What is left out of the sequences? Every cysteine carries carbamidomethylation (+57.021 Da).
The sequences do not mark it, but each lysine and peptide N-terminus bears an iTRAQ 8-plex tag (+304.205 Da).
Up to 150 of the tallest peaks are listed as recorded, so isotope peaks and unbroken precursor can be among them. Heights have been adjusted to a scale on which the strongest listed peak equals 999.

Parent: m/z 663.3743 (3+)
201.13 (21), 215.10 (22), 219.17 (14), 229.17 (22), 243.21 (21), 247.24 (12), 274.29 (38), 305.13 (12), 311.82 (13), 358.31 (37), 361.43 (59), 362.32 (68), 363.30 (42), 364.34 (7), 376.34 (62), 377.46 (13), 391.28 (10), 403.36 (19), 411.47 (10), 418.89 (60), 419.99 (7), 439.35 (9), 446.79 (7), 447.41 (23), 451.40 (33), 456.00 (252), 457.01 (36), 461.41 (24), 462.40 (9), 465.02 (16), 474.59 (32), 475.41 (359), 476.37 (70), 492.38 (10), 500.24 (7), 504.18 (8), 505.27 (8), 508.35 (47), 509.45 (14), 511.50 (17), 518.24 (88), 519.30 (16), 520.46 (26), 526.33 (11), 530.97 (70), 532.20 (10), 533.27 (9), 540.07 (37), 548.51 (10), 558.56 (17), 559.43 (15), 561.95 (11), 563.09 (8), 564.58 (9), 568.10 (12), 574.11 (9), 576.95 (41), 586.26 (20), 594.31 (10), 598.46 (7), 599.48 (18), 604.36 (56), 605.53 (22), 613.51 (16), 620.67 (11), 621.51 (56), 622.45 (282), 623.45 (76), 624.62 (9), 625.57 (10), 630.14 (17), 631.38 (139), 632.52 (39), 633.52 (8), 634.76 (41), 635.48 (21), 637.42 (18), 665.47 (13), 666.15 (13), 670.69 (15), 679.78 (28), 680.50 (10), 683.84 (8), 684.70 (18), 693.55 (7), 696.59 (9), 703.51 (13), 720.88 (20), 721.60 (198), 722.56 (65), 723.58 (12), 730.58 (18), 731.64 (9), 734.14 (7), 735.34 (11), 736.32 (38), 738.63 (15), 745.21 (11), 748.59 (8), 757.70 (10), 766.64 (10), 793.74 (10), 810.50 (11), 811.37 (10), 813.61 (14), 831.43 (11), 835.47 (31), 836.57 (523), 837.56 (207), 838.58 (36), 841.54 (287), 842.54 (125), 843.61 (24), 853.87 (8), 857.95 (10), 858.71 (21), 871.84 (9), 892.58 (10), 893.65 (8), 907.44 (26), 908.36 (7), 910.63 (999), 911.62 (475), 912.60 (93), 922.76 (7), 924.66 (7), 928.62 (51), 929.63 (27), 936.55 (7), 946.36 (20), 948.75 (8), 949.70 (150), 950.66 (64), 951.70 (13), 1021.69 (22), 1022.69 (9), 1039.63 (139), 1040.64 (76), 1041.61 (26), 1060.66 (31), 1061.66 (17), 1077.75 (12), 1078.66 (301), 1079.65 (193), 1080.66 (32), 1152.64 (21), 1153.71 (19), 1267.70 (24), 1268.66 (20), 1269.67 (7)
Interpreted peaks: y2 +VR (274.29), y4 +DE (518.24), y5 +I (631.38), y8 +PT(-h2o)V (910.63), y8++ (456.00), y9 +E (1039.63), y9++ (520.46), y10 +L (1152.64), y10++ (576.95), y11 +D (1267.70), b1 +A (376.34), b2 +V (475.41), b3 +F (622.45), b4 +V (721.60), b5 +D (836.57), b6 +L (949.70), b7 +E (1078.66), b7++ (540.07), b7-H2O (1060.66), b1 isotope (377.46), b2 isotope (476.37), y4 isotope (519.30), b3 isotope (623.45), y5 isotope (632.52), b4 isotope (722.56), b5 isotope (837.56), y8 isotope (911.62), b6 isotope (950.66), y9 isotope (1040.64), b7-H2O isotope (1061.66), b7 isotope (1079.65), y10 isotope (1153.71), y11 isotope (1268.66)
Ranking: {"AVFVDLEPT(-h2o)VIDEVR": "fairly high, 85%"}
Elemental formula: C84[13C]7H146N21[15N]O27; Precursor mass error: +3.9 ppm; Matched intensity: 66%; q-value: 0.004; Stretches of unproven order: P8-V10, D12-E13, V14-R15

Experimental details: The sample analysed here came from Rattus rattus. Sample details: material: INS-1E insulinoma cells; strain: INS-1E. The protein sample was treated with trypsin for digestion. Spectra from LTQ Orbitrap Velos, fragmentation method CID. Fragment tolerance: 0.5 m/z.